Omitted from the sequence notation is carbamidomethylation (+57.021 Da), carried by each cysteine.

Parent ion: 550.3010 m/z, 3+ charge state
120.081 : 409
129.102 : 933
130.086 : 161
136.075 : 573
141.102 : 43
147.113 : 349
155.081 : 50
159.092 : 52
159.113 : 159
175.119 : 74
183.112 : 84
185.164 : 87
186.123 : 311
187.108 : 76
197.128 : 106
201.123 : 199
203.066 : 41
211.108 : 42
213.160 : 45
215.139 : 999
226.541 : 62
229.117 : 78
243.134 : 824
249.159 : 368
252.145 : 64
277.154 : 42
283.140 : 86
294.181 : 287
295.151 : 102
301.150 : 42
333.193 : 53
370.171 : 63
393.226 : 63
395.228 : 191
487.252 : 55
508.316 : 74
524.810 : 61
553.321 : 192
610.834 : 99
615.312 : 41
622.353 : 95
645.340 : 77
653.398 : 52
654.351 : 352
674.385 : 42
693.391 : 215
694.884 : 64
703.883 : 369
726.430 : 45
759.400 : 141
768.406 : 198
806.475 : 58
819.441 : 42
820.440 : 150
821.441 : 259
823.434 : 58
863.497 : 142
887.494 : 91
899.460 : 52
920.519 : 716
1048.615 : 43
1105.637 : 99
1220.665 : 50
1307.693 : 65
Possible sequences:
* IEVSDGKGGIANLTFK	0.99
Modified residues: none | Elemental formula: C73H121N19O24 | Calculated monoisotopic mass: 1647.8832 Da | Precursor error: -1.2 ppm | Source protein: Uncharacterized protein (Ferpe_1343, H9UD27) | Residues: 283-298 | Taxon: Fervidobacterium pennivorans | Cleavage: one end was not made by the enzyme
Peak identities:
147.113  y1
294.181  y2
395.228  y3
508.316  y4
622.353  y5
693.391  y6
806.475  y7
863.497  y8
920.519  y9
1048.615  y10
524.810  y10^2+
1105.637  y11
553.321  y11^2+
1220.665  y12
610.834  y12^2+
1307.693  y13
654.351  y13^2+
703.883  y14^2+
768.406  y15^2+
243.134  b2
129.102  y1-H2O
130.086  y1-NH3
277.154  y2-NH3
645.340  y13-H2O^2+
694.884  y14-H2O^2+
759.400  y15-H2O^2+
215.139  a2
159.113  int(VS-CO)
186.123  int(GK)
187.108  int(VS)
201.123  int(EV-CO)
203.066  int(SD)
211.108  int(EV-H2O)
229.117  int(EV)
301.150  int(DGK)
120.081  imm(F)

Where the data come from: In terms of species, the sample is from Fervidobacterium pennivorans DSM 9078. Sample conditions: strain: DSM 9078; genome: CP003260. Proteins were subjected to digestion with trypsin. Source instrument: Orbitrap Exploris 480.